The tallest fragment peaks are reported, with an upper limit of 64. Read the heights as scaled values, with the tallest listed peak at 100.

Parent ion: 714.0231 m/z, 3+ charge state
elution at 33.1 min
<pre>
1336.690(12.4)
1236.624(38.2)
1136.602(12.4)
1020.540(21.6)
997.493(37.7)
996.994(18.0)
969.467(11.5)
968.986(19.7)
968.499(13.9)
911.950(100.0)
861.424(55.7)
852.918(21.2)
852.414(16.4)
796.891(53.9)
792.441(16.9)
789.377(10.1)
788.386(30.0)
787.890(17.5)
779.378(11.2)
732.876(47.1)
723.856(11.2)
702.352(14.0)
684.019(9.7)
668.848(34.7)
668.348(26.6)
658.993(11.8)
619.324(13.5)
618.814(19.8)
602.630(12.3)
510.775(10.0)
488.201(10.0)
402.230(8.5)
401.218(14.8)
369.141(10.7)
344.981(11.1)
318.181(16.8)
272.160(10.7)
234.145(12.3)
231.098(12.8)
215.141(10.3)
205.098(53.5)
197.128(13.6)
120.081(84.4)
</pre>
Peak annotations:
y2 +SK	234.145
y4 +PA	402.230
y7 +FRS	792.441
y9 +EV	1020.540
y9²⁺	510.775
y11 +TD	1236.624
y11²⁺	618.814
y12²⁺ +V	668.348
y13²⁺ +E	732.876
y14²⁺ +Q	796.891
y15²⁺ +E	861.424
y16²⁺ +T	911.950
y17²⁺ +L	968.499
y18²⁺ +G	996.994
b2 +FG	205.098
b3 +L	318.181
b18²⁺	997.493
y13-H2O²⁺	723.856
y14-H2O²⁺	787.890
y14-NH3²⁺	788.386
y15-H2O²⁺	852.414
y15-NH3²⁺	852.918
b4-H2O	401.218
LT-H2O internal	197.128
LT internal	215.141
TE internal	231.098
GLT internal	272.160
TEQE internal	488.201
immonium F	120.081
y12²⁺+i	668.848
Sequence: FGLTEQEVTDEVFRSPASK
Estimated confidence: confident, 99%
PTMs: none
Molecular formula: C94H146N24O33
Monoisotopic mass: 2139.0484 Da
Mass error: -0.4 ppm
Matched intensity: 84%
Bond coverage: 13 of 18
Protein: Ornithine carbamoyltransferase (argF, A0A4P9CCQ4)
Species: Eubacterium maltosivorans
Precursor neutral mass: 2139.047 Da
Order not fixed by the main ion series: T9-D10, E11-V12, F13-S15, P16-A17

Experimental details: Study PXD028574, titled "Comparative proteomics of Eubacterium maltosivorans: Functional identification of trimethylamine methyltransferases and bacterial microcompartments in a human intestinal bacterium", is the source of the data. The material is from Eubacterium maltosivorans. Sample details: material: cells; medium: basal medium with 2.5 g/L peptone and 2.5 g/L yeast extract; treatment: carnitine; dose: 20 mM; time: late exponential phase. The protease here was trypsin. How were the spectra acquired? On Orbitrap Exploris 480, using HCD.